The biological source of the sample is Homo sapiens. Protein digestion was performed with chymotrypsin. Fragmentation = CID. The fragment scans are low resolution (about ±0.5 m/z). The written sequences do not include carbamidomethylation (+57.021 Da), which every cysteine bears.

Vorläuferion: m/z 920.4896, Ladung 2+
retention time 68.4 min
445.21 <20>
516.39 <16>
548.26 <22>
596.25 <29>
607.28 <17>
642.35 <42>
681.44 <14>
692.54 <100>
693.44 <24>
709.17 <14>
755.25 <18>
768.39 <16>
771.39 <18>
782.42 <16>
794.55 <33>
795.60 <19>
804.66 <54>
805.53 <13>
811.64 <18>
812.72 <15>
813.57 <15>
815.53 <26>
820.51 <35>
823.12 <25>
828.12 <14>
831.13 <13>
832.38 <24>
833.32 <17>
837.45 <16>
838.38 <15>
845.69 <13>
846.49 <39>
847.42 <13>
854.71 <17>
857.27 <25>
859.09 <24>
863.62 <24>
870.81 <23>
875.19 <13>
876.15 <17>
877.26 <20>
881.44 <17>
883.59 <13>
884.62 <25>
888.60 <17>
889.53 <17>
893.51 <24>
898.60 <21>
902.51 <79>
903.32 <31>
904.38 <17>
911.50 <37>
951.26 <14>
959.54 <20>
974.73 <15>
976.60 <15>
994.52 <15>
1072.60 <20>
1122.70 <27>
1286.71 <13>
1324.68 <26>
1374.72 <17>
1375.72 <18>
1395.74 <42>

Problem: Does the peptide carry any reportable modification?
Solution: Yes, it carries acetylation on the N-terminus.

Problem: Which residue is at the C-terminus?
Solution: L/I = leucine or isoleucine.

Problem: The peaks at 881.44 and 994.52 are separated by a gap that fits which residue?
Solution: The residue mass of leucine or isoleucine (L/I) is 113.08, which matches the gap of 113.08.

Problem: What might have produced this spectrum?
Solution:
* [+42.0106]-GTPQKDVIIKSDAPDTL (confidence 0.99)

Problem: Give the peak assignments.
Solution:
  445.21 y4
  516.39 y5
  768.39 b7
  804.66 b15++
  820.51 y15++
  846.49 y8
  847.42 y8 13C
  881.44 b8
  911.50 parent-H2O++
  959.54 y9
  976.60 b9-H2O
  994.52 b9
  1072.60 y10
  1122.70 b10
  1286.71 y12
  1324.68 b12
  1395.74 b13

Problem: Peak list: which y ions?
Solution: y4, y5, y8, y9, y10, y12 and y15.

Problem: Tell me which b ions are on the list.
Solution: b7, b8, b9, b10, b12, b13 and b15.